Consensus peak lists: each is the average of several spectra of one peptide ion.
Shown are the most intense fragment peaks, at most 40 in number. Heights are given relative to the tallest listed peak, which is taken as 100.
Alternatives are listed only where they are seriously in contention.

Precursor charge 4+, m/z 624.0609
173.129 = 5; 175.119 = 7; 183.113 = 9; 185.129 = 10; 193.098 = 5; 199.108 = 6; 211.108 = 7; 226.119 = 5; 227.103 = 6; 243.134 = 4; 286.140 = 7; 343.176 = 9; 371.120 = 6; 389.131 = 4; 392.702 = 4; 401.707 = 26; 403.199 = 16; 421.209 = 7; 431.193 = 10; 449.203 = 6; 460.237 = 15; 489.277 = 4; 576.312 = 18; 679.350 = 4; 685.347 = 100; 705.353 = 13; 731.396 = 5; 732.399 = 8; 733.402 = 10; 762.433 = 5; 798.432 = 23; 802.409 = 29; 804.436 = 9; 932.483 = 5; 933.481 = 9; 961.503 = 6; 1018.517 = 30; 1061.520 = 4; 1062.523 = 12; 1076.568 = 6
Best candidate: N[Deamidated]GSEVQSLDPHKIEGVPESNISR
Posterior probability: 90%
Modified residues: deamidation on N1; Matched intensity: 25%; Bond coverage: 6 of 22
Identified fragments: y1 = 175.119, internal EGV = 286.140, b4-H2O = 371.120, b4 = 389.131, y7-H2O^2 = 392.702, y7^2 = 401.707, y4 = 489.277, y5 = 576.312, y6 = 705.353, y7 = 802.409

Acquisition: The sample was sourced from Escherichia coli. Fragmented using HCD.